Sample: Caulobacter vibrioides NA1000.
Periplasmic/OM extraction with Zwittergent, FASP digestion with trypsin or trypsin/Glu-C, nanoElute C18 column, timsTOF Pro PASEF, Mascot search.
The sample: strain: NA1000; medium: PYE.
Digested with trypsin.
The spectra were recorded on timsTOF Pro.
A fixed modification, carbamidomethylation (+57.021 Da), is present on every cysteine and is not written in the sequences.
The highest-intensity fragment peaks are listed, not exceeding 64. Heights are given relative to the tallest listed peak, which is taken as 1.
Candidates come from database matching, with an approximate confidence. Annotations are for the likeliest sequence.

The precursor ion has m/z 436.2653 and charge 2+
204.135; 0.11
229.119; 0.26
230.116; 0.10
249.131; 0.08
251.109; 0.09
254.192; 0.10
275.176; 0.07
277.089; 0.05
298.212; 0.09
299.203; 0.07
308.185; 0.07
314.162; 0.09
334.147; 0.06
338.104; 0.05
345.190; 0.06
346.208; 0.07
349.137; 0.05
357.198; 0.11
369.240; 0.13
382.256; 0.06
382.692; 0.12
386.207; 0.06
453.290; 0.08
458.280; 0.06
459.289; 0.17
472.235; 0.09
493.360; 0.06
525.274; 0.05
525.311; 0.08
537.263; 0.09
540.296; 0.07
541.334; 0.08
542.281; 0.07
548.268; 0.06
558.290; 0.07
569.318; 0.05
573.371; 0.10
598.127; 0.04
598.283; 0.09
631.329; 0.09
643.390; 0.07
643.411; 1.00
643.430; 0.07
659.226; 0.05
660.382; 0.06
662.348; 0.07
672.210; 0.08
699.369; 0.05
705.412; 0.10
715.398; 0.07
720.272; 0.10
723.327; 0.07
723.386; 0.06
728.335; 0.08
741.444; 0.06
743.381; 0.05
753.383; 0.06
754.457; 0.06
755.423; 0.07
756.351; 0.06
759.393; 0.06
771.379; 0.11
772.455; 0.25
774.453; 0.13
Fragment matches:
y2 +GK 204.135
y3 +A 275.176
y4 +A 346.208
y5 +I 459.289
y7 +AL 643.411
y8 +E 772.455
b2 +VE 229.119
y8-H2O 754.457
y8-NH3 755.423
internal ALI 298.212
Proposed peptide: VEALIAAGK 99%
Modified residues: none; Molecular formula: C39H70N10O12; Source protein: M14 peptidase-family protein (CCNA_01036, A0A0H3C6B8); Species: Caulobacter vibrioides; Order not fixed by the main ion series: A3-L4, G8-K9